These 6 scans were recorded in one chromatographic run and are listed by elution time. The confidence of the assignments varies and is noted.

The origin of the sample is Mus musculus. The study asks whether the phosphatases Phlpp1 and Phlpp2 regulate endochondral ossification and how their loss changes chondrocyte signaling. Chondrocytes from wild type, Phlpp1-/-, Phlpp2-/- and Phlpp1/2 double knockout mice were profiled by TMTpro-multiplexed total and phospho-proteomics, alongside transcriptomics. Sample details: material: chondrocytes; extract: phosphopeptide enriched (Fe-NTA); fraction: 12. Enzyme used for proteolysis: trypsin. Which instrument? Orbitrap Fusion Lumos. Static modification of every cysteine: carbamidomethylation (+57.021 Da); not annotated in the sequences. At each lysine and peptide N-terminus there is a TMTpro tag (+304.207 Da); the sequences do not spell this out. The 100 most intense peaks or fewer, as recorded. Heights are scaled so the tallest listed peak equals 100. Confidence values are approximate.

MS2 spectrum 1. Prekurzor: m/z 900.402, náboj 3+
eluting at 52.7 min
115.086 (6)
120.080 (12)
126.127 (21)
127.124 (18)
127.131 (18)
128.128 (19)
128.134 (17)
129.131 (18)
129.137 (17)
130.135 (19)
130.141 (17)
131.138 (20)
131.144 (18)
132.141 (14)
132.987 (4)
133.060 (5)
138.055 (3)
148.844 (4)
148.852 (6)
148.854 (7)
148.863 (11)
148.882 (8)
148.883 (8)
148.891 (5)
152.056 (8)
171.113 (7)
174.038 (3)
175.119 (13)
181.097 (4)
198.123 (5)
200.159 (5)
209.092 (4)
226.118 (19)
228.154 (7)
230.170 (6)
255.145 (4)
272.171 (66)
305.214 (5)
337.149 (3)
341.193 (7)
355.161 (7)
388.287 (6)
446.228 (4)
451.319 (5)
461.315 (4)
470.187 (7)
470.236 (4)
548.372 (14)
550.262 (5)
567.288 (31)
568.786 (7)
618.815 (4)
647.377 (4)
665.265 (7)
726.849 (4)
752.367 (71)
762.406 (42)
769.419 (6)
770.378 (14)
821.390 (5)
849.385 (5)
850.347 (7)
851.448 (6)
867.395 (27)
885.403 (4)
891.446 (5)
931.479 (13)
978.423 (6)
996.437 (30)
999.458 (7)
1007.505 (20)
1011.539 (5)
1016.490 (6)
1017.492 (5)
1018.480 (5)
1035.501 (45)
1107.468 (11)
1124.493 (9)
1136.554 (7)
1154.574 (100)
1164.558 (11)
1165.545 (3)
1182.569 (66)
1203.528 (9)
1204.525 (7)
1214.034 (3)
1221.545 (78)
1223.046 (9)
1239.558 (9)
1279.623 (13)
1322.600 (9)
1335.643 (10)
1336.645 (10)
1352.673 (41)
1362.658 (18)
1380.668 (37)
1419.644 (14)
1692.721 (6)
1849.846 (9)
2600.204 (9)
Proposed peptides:
* RGEDEGSFPTPQEN(+0.98)GQPES(+79.97)PR, probability 90%
Chemical formula: C103[13C]7H169N30[15N]2O45P; Measured neutral mass: 2698.184 Da; Residues whose order the peaks leave open: G2-E3, G6-S7, P11-N14, G15-Q16, P17-S19
Explained peaks: 120.08 imm(F), 126.13 reporter ion, 127.12 reporter ion, 127.13 reporter ion, 128.13 reporter ion, 128.13 reporter ion, 129.13 reporter ion, 129.14 reporter ion, 130.14 reporter ion, 130.14 reporter ion, 131.14 reporter ion, 131.14 reporter ion, 132.14 reporter ion, 175.12 y1, 198.12 int(PQ-CO), 226.12 int(PQ), 255.15 y2-NH3, 272.17 y2, 305.21 tag ion, 337.15 int(PQE-H2O), 341.19 y3-H3PO4, 355.16 int(PQE), 446.23 b5 2+, 461.32 b1, 470.19 int(PQEN(+0.98)), 470.24 y4-H3PO4, 567.29 y5-H3PO4, 647.38 b3, 665.27 y5, 752.37 y7-H3PO4, 762.41 b4, 850.35 y7, 867.40 y8-H3PO4, 891.45 b5, 996.44 y9-H3PO4, 1007.51 a7, 1018.48 b7-NH3, 1035.50 b7, 1124.49 y10-H3PO4, 1154.57 a8, 1164.56 b8-H2O, 1165.55 b8-NH3, 1182.57 b8, 1221.55 y11-H3PO4, 1279.62 b9, 1322.60 y12-H3PO4, 1352.67 a10, 1362.66 b10-H2O, 1380.67 b10, 1419.64 y13-H3PO4, 1849.85 b14

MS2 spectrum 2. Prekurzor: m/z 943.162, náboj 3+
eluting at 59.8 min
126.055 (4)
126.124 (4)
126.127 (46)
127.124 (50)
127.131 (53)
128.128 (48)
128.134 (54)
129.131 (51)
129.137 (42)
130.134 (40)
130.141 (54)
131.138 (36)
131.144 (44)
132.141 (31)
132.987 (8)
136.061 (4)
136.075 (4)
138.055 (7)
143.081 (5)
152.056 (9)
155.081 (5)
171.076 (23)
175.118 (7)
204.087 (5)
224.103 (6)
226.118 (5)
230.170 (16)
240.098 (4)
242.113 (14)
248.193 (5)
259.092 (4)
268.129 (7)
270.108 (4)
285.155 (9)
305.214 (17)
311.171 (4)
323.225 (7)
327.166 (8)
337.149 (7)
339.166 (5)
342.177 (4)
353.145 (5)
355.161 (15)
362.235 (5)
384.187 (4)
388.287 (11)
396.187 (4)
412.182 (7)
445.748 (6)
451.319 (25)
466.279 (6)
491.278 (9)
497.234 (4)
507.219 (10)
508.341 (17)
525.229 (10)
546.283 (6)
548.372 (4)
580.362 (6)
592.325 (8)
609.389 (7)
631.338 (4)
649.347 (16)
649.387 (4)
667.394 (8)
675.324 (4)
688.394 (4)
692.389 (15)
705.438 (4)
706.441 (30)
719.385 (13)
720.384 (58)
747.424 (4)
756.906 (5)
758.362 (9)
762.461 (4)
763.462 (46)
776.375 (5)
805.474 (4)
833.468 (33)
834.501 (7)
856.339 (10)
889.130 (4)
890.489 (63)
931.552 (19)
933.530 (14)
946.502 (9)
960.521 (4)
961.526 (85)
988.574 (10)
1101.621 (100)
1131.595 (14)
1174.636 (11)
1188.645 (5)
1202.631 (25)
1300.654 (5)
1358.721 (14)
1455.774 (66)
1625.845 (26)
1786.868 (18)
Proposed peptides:
* GETGALGAP(+15.99)GAP(+15.99)GPP(+15.99)GSP(+15.99)GPAGPTGK, probability 70%
Measured neutral mass: 2826.464 Da
Explained peaks: 126.12 reporter ion, 126.13 reporter ion, 127.12 reporter ion, 127.13 reporter ion, 128.13 reporter ion, 128.13 reporter ion, 129.13 reporter ion, 129.14 reporter ion, 130.13 reporter ion, 130.14 reporter ion, 131.14 reporter ion, 131.14 reporter ion, 132.14 reporter ion, 143.08 int(P(+15.99)G-CO), 155.08 int(GP), 171.08 int(P(+15.99)G), 226.12 int(GPA), 242.11 int(GAP(+15.99)), 268.13 int(P(+15.99)GP), 305.21 tag ion, 327.17 int(AGPT), 339.17 int(AP(+15.99)GP), 355.16 int(P(+15.99)GAP(+15.99)), 362.24 b1, 396.19 int(P(+15.99)GPAG), 412.18 int(P(+15.99)GAP(+15.99)G), 451.32 y1, 466.28 y7 2+, 491.28 b2, 508.34 y2, 525.23 int(P(+15.99)GPP(+15.99)GS), 592.33 b3, 609.39 y3, 631.34 b4-H2O, 649.35 b4, 692.39 a5, 706.44 y4, 719.39 y13-H2O 2+, 720.38 b5, 756.91 y14 2+, 763.46 y5, 805.47 a6, 833.47 b6, 834.50 y6, 890.49 b7, 931.55 y7, 933.53 a8, 961.53 b8, 988.57 y8, 1101.62 y9, 1131.60 b10, 1174.64 a11, 1188.65 y10, 1202.63 b11, 1358.72 y12, 1455.77 y13, 1625.85 y15

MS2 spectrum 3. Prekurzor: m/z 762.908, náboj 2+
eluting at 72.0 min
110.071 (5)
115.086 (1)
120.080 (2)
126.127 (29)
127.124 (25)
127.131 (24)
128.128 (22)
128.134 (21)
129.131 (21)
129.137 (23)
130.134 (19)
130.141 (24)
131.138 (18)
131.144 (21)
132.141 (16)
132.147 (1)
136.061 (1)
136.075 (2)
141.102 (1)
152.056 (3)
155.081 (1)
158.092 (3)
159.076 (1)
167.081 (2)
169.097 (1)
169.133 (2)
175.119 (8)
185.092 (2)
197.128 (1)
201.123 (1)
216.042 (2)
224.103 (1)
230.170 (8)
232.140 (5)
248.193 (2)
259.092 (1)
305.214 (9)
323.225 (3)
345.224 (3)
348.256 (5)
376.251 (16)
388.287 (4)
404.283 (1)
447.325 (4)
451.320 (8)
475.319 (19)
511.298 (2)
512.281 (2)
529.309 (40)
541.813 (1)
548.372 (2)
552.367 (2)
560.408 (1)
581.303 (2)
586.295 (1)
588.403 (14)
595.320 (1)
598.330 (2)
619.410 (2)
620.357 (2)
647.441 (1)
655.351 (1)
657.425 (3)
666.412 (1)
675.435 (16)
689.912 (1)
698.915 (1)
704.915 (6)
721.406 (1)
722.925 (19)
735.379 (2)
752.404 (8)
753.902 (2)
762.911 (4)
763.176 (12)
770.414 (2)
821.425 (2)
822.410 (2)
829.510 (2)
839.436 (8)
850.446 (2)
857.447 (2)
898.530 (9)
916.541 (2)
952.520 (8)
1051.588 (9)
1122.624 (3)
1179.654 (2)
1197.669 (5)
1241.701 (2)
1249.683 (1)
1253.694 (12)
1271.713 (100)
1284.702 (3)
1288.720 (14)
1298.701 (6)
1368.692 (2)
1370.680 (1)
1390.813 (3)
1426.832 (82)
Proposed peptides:
* AVISPGS(+79.97)PSLGR, probability 99%
Chemical formula: C57[13C]7H111N16[15N]2O22P; Measured neutral mass: 1523.801 Da; Residues whose order the peaks leave open: P5-G6, P8-S9
Explained peaks: 126.13 reporter ion, 127.12 reporter ion, 127.13 reporter ion, 128.13 reporter ion, 128.13 reporter ion, 129.13 reporter ion, 129.14 reporter ion, 130.13 reporter ion, 130.14 reporter ion, 131.14 reporter ion, 131.14 reporter ion, 132.14 reporter ion, 132.15 reporter ion, 158.09 y1-NH3, 175.12 y1, 232.14 y2, 305.21 tag ion, 345.22 y3, 348.26 a1, 376.25 b1, 447.33 a2, 475.32 b2, 511.30 y5-H2O, 512.28 y5-NH3, 529.31 y5, 560.41 a3, 588.40 b3, 598.33 y6-H3PO4, 647.44 a4, 655.35 y7-H3PO4, 657.43 b4-H2O, 675.44 b4, 752.40 y8-H3PO4, 753.90 parent-H2O 2+, 762.91 parent 2+, 829.51 b6, 839.44 y9-H3PO4, 898.53 b7-H3PO4, 952.52 y10-H3PO4, 1051.59 y11-H3PO4

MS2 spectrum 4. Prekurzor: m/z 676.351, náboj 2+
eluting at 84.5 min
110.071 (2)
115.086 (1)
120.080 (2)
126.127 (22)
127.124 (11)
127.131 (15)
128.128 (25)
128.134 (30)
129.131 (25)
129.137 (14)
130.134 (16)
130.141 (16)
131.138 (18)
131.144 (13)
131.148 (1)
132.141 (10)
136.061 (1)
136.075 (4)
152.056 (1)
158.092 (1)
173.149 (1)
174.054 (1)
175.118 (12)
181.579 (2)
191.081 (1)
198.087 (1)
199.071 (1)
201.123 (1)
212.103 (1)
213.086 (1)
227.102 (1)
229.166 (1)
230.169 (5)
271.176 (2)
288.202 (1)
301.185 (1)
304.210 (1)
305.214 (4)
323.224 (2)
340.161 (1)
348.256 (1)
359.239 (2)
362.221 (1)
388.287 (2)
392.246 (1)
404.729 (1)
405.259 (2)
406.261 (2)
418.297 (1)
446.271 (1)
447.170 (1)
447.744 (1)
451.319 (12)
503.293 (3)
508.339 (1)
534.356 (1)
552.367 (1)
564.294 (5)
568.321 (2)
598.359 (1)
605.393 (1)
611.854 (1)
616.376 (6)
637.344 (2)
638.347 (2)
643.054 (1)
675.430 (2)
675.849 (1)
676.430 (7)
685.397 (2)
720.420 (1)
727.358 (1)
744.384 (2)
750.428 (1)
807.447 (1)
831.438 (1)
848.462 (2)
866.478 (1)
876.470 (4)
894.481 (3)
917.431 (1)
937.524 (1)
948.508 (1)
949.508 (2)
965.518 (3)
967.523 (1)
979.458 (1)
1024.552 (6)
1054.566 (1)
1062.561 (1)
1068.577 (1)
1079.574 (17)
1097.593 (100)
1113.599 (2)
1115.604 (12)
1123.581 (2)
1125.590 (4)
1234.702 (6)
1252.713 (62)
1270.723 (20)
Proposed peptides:
* TYS(+79.97)LGSALR, probability 90%
Chemical formula: C50[13C]7H96N13[15N]2O20P; Measured neutral mass: 1350.687 Da; Residues whose order the peaks leave open: Y2-S3
Explained peaks: 126.13 reporter ion, 127.12 reporter ion, 127.13 reporter ion, 128.13 reporter ion, 128.13 reporter ion, 129.13 reporter ion, 129.14 reporter ion, 130.13 reporter ion, 130.14 reporter ion, 131.14 reporter ion, 131.14 reporter ion, 131.15 reporter ion, 132.14 reporter ion, 136.08 imm(Y), 158.09 y1-NH3, 175.12 y1, 271.18 y2-NH3, 288.20 y2, 305.21 tag ion, 359.24 y3, 406.26 b1, 446.27 y4, 503.29 y5, 616.38 y6, 638.35 b3-H3PO4, 685.40 y7-H3PO4, 848.46 y8-H3PO4

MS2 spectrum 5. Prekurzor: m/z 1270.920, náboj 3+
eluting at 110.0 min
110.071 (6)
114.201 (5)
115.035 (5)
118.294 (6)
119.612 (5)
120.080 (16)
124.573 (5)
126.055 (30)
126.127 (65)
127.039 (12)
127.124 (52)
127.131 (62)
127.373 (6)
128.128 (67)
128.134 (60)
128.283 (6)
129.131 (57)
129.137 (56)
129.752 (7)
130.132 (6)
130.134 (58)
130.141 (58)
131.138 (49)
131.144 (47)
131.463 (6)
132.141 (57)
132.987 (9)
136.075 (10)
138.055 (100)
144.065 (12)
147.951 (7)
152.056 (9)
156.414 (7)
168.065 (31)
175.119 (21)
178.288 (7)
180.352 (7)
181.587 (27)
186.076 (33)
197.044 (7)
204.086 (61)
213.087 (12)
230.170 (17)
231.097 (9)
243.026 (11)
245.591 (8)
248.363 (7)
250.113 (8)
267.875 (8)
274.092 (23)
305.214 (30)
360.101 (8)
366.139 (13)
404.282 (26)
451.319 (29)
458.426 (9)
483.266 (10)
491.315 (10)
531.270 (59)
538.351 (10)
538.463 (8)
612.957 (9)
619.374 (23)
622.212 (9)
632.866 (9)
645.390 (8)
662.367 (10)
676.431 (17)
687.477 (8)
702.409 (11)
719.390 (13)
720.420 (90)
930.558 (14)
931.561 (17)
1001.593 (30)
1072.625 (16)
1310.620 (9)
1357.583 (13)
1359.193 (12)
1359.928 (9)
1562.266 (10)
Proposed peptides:
* VSQTPIAAGTGPNFSLSDLESSSYYSM(+15.99)S(+79.97)PGAMR picked at isotope +2, probability 35%
* VSQTPIAAGTGPNFSLSDLESSSYYS(+79.97)M(+15.99)SPGAMR picked at isotope +2, probability 5%
* VSQTPIAAGT(+79.97)GPNFSLSDLESSSYYSM(+15.99)SPGAMR picked at isotope +2, probability 5%
* VSQTPIAAGTGPNFSLSDLESSSY(+79.97)YSM(+15.99)SPGAMR picked at isotope +2, probability 5%
Measured neutral mass: 3809.738 Da (M+2 peak)
Explained peaks for the first candidate: 120.08 imm(F), 126.13 reporter ion, 127.12 reporter ion, 127.13 reporter ion, 128.13 reporter ion, 128.13 reporter ion, 129.13 reporter ion, 129.14 reporter ion, 130.13 reporter ion, 130.13 reporter ion, 130.14 reporter ion, 131.14 reporter ion, 131.14 reporter ion, 132.14 reporter ion, 136.08 imm(Y), 175.12 y1, 305.21 tag ion, 404.28 b1, 491.32 b2, 531.27 y5, 619.37 b3, 702.41 b4-H2O, 720.42 b4, 930.56 b6, 931.56 b6 13C, 1001.59 b7, 1072.63 b8

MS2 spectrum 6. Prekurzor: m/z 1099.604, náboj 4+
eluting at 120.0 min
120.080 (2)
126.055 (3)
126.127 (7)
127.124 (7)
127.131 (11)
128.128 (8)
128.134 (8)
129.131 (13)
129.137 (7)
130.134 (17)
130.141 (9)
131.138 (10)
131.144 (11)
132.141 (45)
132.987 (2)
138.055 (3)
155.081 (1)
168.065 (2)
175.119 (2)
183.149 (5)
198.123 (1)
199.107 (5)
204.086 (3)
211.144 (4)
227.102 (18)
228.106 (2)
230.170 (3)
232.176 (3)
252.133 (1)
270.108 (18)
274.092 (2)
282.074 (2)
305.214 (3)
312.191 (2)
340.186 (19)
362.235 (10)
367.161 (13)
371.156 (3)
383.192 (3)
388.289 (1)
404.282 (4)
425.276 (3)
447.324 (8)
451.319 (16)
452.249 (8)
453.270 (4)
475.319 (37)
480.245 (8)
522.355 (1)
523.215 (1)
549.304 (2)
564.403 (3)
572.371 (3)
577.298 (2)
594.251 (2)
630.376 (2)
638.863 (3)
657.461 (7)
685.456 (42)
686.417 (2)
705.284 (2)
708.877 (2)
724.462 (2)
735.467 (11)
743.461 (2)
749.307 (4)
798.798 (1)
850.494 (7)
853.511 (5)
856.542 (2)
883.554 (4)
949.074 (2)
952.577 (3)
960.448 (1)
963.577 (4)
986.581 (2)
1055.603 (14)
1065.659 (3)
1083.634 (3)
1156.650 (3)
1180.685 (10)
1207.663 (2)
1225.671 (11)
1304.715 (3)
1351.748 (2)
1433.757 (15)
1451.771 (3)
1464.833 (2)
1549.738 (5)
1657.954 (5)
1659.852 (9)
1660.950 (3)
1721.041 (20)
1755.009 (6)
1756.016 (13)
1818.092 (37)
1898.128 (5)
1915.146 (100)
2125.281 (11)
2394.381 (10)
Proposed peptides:
* GIPLPTGDTS(+79.97)PEPELLPGDPLPPPKEVIN(+0.98)GNIK, probability 90%
Chemical formula: C178[13C]21H324N39[15N]6O62P; Measured neutral mass: 4394.387 Da; Residues whose order the peaks leave open: P5-T6, G7-D8, S10-E12, P13-L16, P17-D19, P20-L21, P24-V27, G30-N31
Explained peaks: 126.13 reporter ion, 127.12 reporter ion, 127.13 reporter ion, 128.13 reporter ion, 128.13 reporter ion, 129.13 reporter ion, 129.14 reporter ion, 130.13 reporter ion, 130.14 reporter ion, 131.14 reporter ion, 131.14 reporter ion, 132.14 reporter ion, 155.08 int(PG), 183.15 int(IP-CO), 199.11 int(PT), 211.14 int(IP), 227.10 int(PE), 228.11 int(PE) 13C, 270.11 int(PGD), 305.21 tag ion, 312.19 int(LPT), 340.19 int(PEL), 362.24 b1, 367.16 int(PGDP), 371.16 int(PTGD), 383.19 int(LPGD), 447.32 a2, 451.32 y1, 453.27 int(PELL), 475.32 b2, 480.25 int(PGDPL), 564.40 y2, 572.37 b3, 577.30 int(PGDPLP), 657.46 a4, 685.46 b4, 724.46 int(PPPK), 735.47 y4, 798.80 y17 3+, 850.49 y5, 853.51 int(PPPKE), 883.55 b6, 949.07 y12-H2O 2+, 952.58 int(PPPKEV), 963.58 y6, 986.58 int(PKEVIN(+0.98)), 1055.60 b8, 1156.65 b9, 1225.67 b10-H3PO4, 1451.77 b12-H3PO4, 1549.74 b12, 1721.04 y10, 1818.09 y11, 1898.13 y12-NH3, 1915.15 y12, 2125.28 y14, 2394.38 y17